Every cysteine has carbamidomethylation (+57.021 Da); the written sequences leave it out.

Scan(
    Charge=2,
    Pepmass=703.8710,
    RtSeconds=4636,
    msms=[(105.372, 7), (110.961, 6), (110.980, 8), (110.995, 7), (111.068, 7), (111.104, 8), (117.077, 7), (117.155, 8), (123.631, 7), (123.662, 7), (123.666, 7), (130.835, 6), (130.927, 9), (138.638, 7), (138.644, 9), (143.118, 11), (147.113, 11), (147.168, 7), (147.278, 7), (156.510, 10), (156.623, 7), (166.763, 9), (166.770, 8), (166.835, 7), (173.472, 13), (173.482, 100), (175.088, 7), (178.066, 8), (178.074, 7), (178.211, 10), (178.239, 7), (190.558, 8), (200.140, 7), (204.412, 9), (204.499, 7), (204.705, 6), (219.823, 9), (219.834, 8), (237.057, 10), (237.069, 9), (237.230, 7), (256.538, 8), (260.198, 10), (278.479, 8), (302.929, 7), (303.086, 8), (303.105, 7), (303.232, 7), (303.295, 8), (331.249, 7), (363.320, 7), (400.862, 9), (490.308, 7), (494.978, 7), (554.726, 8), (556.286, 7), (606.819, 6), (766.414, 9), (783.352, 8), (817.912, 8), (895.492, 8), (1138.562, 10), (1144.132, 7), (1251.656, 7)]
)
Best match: VGINEQEFMVLK (prob. 90%)
Modified residues: none | Molecular formula: C63H103N15O19S | Precursor error: -0.1 ppm | Bonds covered: 4 of 11 | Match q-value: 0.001 | Source protein: Exopolysaccharide biosynthesis protein, putative (DVU_0327, Q72F87) | Residues whose order the peaks leave open: V1-Q6, E7-F8, M9-V10
Peak identities: 147.113 = y1 | 260.198 = y2 | 490.308 = y4 | 766.414 = y6

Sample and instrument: Organism of origin: Nitratidesulfovibrio vulgaris str. Hildenborough. The sample: strain: Hildenborough DSM 644; material: whole cell pellet; treatment: no sulfamethoxazole; dose: 0 µM; medium: hydrogen, acetate, sulfate; time: day 31, late stationary phase; extract: tryptic digest of crude extract. Digested with trypsin. Recorded with HCD fragmentation (instrument: Orbitrap Fusion).